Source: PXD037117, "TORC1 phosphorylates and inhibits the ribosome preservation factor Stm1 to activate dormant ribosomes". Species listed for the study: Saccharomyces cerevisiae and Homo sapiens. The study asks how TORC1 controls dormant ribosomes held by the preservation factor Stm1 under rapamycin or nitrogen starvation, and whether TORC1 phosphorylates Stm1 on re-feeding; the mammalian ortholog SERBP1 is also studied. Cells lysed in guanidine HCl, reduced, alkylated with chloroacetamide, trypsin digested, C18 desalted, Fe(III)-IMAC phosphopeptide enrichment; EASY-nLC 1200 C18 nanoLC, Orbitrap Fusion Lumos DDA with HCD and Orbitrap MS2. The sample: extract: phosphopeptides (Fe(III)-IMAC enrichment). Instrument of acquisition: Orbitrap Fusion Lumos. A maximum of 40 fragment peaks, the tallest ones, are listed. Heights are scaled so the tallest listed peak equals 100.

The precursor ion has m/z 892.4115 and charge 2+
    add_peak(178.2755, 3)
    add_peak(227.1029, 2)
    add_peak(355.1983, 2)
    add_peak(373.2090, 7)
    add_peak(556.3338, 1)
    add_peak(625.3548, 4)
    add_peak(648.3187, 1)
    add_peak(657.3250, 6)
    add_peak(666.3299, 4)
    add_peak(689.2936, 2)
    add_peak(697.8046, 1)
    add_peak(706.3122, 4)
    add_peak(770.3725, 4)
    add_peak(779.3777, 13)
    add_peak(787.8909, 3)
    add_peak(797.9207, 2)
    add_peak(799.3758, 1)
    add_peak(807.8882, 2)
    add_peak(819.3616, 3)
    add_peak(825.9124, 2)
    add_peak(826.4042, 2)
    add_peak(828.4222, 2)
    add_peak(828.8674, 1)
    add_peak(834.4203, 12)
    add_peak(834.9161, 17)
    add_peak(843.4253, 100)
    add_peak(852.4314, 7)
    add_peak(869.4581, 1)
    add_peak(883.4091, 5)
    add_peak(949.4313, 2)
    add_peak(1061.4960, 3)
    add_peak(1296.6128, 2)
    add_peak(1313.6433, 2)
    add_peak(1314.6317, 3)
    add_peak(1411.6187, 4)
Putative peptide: unassigned
Neutral mass: 1782.808 Da